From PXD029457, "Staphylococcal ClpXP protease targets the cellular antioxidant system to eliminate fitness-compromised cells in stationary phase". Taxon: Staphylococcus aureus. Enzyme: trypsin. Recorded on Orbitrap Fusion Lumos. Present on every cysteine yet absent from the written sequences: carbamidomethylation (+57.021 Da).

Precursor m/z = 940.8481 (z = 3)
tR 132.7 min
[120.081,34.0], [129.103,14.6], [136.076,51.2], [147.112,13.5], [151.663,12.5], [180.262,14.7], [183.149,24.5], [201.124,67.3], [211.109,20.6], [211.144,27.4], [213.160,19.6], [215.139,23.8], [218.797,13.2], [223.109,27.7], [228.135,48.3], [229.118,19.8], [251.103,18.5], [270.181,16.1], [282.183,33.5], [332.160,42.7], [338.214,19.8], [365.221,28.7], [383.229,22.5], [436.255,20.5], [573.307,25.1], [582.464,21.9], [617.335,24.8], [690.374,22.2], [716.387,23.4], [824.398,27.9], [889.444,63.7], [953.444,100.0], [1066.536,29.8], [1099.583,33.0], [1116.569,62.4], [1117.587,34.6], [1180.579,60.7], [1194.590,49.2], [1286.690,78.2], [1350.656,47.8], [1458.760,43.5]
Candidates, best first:
* YSVLTAVGLLPIATAGINIEAM[Oxidation]M[Oxidation]IGAAK	very likely, 90%
PTMs: oxidation on M22 and oxidation on M23; Intensity explained: 61%; Cleavages seen: 7 of 27; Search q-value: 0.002
Identified fragments:
| m/z | ion |
|---|---|
| 953.444 | y9 |
| 201.124 | y2-NH3 |
| 889.444 | y9-CH4SO |
| 1116.569 | y11-CH4SO |
| 1180.579 | y11 |
| 136.076 | imm(Y) |
| 228.135 | internal-AVG |
| 1350.656 | y13 |
| 1458.760 | y15-CH4SO |
| 332.160 | b3-H2O |
| 282.183 | internal-PIA |
| 1066.536 | y10 |
| 824.398 | y8 |
| 223.109 | a2 |
| 617.335 | b6-H2O |
| 716.387 | b7-H2O |
| 383.229 | internal-PIAT |
| 251.103 | b2 |
| 270.181 | internal-VGL |
| 129.103 | y1-H2O |
| 147.112 | y1 |